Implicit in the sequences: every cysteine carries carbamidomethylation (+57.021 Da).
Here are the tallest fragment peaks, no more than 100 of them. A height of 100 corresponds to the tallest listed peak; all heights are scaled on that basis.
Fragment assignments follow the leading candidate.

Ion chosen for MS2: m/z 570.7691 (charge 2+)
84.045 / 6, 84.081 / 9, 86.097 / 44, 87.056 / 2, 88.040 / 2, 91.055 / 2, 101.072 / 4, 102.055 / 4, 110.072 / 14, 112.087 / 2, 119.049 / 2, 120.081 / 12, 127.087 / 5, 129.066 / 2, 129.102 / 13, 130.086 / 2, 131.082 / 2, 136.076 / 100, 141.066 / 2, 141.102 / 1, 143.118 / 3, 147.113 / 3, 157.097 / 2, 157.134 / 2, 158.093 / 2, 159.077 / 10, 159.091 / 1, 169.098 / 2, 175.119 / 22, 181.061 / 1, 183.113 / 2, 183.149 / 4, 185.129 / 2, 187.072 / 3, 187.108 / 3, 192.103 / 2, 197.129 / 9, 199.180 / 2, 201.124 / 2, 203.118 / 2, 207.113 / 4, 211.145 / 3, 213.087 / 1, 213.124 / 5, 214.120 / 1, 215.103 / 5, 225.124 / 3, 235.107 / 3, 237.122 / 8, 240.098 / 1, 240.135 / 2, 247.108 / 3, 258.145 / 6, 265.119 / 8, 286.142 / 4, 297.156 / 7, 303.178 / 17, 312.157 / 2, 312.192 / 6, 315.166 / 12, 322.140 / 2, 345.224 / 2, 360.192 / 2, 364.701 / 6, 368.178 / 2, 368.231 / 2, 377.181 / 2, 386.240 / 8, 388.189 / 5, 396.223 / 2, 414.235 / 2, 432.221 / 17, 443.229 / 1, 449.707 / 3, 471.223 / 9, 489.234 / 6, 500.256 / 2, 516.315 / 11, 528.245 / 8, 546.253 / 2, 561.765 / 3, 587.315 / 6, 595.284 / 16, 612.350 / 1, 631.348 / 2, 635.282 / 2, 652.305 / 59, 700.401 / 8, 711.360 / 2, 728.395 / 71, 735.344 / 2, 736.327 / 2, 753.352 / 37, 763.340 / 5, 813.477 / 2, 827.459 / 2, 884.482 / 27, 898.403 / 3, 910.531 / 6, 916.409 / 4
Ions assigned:
y1 +R	175.119
y2 +Q	303.178
y3 +E	432.221
y4 +Y	595.284
y5 +G	652.305
y6 +T	753.352
y6²⁺	377.181
y7 +Y	916.409
b2 +[-17.0265]-QL	225.124
b3 +Y	388.189
b4 +T	489.234
b5 +G	546.253
y1-NH3	158.093
y5-NH3	635.282
y6-H2O	735.344
y6-NH3	736.327
y6-H2O²⁺	368.178
y7-H2O	898.403
y7-H2O²⁺	449.707
b2-H2O	207.113
b4-H2O	471.223
b5-H2O	528.245
a1	84.045
a2	197.129
a3	360.192
precursor-H2O²⁺	561.765
TG-CO internal	131.082
TG-H2O internal	141.066
TG internal	159.077
YT-CO internal	237.122
YT-H2O internal	247.108
YT internal	265.119
YTG internal	322.140
immonium L/I	86.097
immonium Q	101.072
immonium E	102.055
immonium R-NH3	112.087
immonium Y	136.076
Candidate: [-17.0265]-QLYTGYEQR
Match probability: 99%
Close rivals: none in contention
Molecular formula: C51H73N13O17
Bonds covered: 7 of 8
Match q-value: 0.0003
Neutral mass: 1139.524 Da
Order taken from the database: Q1-L2

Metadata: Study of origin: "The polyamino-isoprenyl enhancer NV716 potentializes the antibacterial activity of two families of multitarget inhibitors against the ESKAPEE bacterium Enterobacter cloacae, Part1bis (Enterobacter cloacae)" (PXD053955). Sample: Enterobacter cloacae. Sample conditions: strain: ATCC 23355; material: cell lysate; extract: streptavidin enrichment of click-labelled proteins. The proteins were cleaved with trypsin. Measurements were performed with Q Exactive Plus as the instrument. The software merged each recognised isotope cluster into one peak at charge 1.